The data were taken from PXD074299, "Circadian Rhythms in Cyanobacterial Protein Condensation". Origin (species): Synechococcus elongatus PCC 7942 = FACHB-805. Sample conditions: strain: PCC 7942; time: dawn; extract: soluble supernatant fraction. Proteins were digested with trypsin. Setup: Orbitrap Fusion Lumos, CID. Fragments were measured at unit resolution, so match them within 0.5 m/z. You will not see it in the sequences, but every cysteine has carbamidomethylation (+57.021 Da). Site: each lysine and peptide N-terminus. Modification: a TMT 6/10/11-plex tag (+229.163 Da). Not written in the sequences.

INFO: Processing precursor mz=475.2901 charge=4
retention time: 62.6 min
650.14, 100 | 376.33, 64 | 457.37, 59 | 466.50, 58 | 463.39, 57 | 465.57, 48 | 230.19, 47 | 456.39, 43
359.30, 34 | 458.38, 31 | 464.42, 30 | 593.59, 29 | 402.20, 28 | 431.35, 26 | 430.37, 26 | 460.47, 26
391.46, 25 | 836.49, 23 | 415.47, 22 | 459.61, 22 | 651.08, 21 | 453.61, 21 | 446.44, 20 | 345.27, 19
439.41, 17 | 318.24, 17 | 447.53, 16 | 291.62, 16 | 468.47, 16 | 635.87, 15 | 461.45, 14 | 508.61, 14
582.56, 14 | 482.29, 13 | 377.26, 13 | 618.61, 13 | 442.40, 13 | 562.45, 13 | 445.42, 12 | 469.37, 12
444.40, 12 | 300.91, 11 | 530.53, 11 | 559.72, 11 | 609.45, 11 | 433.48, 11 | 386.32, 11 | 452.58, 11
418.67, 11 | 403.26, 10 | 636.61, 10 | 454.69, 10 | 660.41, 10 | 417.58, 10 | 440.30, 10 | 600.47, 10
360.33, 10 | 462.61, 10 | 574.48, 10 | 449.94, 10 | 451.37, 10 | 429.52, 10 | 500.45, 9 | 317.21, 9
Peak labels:
ion	m/z
y1	376.33
y2	463.39
y3	600.47
y9 2+	618.61
b3	562.45
b6 2+	417.58
b9 2+	593.59
b10 2+	650.14
y1 M+1	377.26
ID: ANFTAVRPVIHSK (prob. 99%)
Theoretical neutral mass: 1897.1303 Da
Precursor mass error: +0.5 ppm
Share of listed intensity explained: 23%
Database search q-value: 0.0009
Protein's organism: Synechococcus elongatus
Order taken from the database: A1-F3, A5-V6, R7-V9